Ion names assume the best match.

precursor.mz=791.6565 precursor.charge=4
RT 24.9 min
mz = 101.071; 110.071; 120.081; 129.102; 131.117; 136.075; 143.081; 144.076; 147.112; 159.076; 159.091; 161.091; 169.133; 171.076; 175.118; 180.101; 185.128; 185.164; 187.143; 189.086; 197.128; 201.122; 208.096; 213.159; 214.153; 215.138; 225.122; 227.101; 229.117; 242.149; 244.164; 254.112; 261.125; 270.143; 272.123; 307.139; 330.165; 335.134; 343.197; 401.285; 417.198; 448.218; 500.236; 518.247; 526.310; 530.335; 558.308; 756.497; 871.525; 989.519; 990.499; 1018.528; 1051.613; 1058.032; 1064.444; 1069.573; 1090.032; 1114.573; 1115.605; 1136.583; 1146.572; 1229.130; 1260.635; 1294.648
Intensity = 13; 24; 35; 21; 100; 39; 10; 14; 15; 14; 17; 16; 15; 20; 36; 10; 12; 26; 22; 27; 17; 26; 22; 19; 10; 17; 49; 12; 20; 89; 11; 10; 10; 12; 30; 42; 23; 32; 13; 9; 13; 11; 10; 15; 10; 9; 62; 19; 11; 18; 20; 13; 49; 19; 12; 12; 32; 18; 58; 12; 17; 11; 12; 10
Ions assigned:
| m/z | ion |
|---|---|
| 175.118 | y1 +R |
| 401.285 | y3 +LI |
| 756.497 | y6 +LLE |
| 871.525 | y7 +D |
| 1115.605 | y9 +PM[Oxidation] |
| 558.308 | y9++ |
| 1090.032 | y18++ |
| 1146.572 | y19++ +I |
| 1260.635 | y21++ +DI |
| 242.149 | b2 +LQ |
| 343.197 | b3 +T |
| 1051.613 | y9-CH4SO |
| 526.310 | y9-CH4SO++ |
| 1058.032 | y18-CH4SO++ |
| 1114.573 | y19-CH4SO++ |
| 225.122 | b2-NH3 |
| 214.153 | a2 |
| 330.165 | internal-TID |
| 417.198 | internal-STID |
| 101.071 | imm Q |
| 110.071 | imm H |
Best match: LQTSTIDIISLEC[Carbamidomethyl]HNSHVPM[Oxidation]DLLELIR
Probability: 0.90
Monoisotopic mass: 3162.6053 Da
Precursor mass error: -2.7 ppm
Bonds covered: 10 of 26
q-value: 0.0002
Neutral mass: 3162.597 Da

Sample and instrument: The proteins underwent trypsin digestion. How were the spectra acquired? On Q Exactive HF, using HCD.